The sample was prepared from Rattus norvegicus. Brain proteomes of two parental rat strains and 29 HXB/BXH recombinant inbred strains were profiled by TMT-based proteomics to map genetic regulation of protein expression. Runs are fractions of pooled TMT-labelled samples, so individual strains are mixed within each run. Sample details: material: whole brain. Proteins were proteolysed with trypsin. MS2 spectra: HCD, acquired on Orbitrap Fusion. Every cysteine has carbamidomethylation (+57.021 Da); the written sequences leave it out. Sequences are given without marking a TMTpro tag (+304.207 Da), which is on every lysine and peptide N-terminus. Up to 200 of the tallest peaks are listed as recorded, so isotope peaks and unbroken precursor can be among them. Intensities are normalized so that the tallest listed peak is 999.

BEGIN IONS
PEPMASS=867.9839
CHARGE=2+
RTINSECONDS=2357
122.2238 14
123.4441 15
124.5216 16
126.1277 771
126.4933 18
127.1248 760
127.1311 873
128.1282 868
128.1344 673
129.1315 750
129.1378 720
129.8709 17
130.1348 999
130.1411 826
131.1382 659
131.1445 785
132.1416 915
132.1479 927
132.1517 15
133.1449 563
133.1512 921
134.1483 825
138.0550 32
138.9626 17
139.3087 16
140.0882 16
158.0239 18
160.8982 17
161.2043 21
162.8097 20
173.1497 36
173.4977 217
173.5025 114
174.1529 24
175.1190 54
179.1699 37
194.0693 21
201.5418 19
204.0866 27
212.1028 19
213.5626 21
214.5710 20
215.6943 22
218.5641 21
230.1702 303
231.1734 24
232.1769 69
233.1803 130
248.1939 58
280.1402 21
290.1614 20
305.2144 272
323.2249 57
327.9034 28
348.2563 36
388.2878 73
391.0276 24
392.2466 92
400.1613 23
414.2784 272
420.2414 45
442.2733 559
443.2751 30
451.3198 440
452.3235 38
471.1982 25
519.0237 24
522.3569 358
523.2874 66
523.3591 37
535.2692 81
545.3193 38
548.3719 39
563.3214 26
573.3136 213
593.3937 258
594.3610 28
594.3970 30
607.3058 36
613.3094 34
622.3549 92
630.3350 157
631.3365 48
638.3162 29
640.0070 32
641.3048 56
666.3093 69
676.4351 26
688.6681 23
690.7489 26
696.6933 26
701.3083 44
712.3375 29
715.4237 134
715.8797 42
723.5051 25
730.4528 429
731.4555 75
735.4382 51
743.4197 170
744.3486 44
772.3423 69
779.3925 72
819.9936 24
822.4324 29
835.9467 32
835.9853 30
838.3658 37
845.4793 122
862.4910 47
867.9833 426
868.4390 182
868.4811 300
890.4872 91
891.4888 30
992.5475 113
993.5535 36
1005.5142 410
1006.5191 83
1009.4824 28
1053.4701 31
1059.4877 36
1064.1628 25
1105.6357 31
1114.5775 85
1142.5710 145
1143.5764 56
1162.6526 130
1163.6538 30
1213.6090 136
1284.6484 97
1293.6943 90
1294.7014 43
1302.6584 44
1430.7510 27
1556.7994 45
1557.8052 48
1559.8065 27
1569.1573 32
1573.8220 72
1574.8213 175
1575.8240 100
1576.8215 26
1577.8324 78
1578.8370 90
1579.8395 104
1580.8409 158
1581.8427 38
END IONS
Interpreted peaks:
451.3198 y1 +K
522.3569 y2 +A
593.3937 y3 +A
730.4528 y4 +H
845.4793 y5 +D
992.5475 y6 +F
1105.6357 y7 +L
1162.6526 y8 +G
1293.6943 y9 +M
442.2733 b1 +H
573.3136 b2 +M
630.3350 b3 +G
743.4197 b4 +L
890.4872 b5 +F
1005.5142 b6 +D
1142.5710 b7 +H
1213.6090 b8 +A
607.3058 b8^2+
1284.6484 b9 +A
414.2784 a1
545.3193 a2
715.4237 a4
862.4910 a5
1114.5775 a7
867.9833 p^2+
280.1402 internal-HAA
400.1613 internal-FDH
471.1982 internal-FDHA
305.2144 intact tag
126.1277 tag reporter
127.1248 tag reporter
127.1311 tag reporter
128.1282 tag reporter
128.1344 tag reporter
129.1315 tag reporter
129.1378 tag reporter
130.1348 tag reporter
130.1411 tag reporter
131.1382 tag reporter
131.1445 tag reporter
132.1416 tag reporter
132.1479 tag reporter
132.1517 tag reporter
133.1449 tag reporter
133.1512 tag reporter
134.1483 tag reporter
443.2751 b1 13C
452.3235 y1 13C
523.3591 y2 13C
594.3970 y3 13C
631.3365 b3 13C
731.4555 y4 13C
868.4811 p^2+ 13C
891.4888 b5 13C
993.5535 y6 13C
1006.5191 b6 13C
1143.5764 b7 13C
1163.6538 y8 13C
1294.7014 y9 13C
Best hit: HMGLFDHAAK - high, 99%
Chemical formula: C66[13C]14H125N17[15N]4O19S; Theoretical neutral mass: 1733.9532 Da; Mass error: +0.0 ppm; Species: Rattus norvegicus; Neutral mass: 1733.953 Da; Order not shown by the fragments: none